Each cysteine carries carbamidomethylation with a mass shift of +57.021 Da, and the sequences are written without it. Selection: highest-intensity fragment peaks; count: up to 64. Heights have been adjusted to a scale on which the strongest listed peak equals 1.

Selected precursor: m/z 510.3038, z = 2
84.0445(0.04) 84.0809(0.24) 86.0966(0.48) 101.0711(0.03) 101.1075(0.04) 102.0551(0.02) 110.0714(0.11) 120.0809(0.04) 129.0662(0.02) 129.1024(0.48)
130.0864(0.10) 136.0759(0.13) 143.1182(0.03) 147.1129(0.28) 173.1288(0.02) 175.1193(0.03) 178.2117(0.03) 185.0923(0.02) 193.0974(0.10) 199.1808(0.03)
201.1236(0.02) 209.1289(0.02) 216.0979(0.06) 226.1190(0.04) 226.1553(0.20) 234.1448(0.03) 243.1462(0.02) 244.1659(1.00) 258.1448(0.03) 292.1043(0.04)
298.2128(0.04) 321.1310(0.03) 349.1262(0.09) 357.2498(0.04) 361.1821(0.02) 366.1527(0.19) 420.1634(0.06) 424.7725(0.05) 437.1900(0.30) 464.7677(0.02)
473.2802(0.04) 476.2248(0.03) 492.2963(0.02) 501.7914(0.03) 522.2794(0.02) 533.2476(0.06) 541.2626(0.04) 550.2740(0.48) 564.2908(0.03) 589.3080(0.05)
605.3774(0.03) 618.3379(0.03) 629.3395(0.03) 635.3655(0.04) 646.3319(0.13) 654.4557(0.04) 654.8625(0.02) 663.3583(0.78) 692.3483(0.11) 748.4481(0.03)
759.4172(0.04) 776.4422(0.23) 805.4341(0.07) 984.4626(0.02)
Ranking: not identified
Precursor neutral mass: 1018.593 Da

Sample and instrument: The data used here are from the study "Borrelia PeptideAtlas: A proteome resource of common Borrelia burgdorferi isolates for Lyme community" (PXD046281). Sample origin: Borreliella burgdorferi. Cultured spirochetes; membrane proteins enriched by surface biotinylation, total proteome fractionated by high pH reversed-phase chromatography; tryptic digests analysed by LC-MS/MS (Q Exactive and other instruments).